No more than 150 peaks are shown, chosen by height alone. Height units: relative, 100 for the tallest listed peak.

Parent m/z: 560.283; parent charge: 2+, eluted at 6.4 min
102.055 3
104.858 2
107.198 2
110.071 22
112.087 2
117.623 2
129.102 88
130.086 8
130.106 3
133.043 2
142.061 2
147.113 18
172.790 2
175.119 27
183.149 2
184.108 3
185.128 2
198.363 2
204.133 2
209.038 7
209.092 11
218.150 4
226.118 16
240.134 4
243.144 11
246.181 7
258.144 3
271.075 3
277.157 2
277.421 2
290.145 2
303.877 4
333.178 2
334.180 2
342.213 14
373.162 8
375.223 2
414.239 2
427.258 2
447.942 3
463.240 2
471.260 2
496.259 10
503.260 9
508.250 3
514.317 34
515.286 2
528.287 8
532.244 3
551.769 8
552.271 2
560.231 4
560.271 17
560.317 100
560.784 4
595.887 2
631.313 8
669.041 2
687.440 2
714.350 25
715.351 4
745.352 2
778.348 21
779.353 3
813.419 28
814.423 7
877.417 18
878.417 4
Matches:
1) NKVM(ox)VNQDR, 99%
Theoretical neutral mass: 1118.5502 Da; Share of listed intensity explained: 33%; Bond coverage: 7 of 8; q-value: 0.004; Species: Homo sapiens; Residues the ladder does not order: N6-Q7
Fragment matches: y1 175.119, y2 290.145, y4 532.244, y5 631.313, y6 778.348, y7 877.417, y8(2+) 503.260, b2 243.144, b3 342.213, y6-CH4SO 714.350, y7-CH4SO 813.419, y8-CH4SO(2+) 471.260, b2-NH3 226.118, prec-NH3(2+) 551.769, immonium R-NH3 112.087, prec-NH3(2+) M+1 552.271, y6-CH4SO M+1 715.351, y6 M+1 779.353, y7-CH4SO M+1 814.423, y7 M+1 878.417

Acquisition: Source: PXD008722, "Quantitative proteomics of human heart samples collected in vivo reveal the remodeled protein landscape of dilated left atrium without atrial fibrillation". organism=Homo sapiens. The enzyme used for digestion was trypsin. Acquisition: HCD on Q Exactive.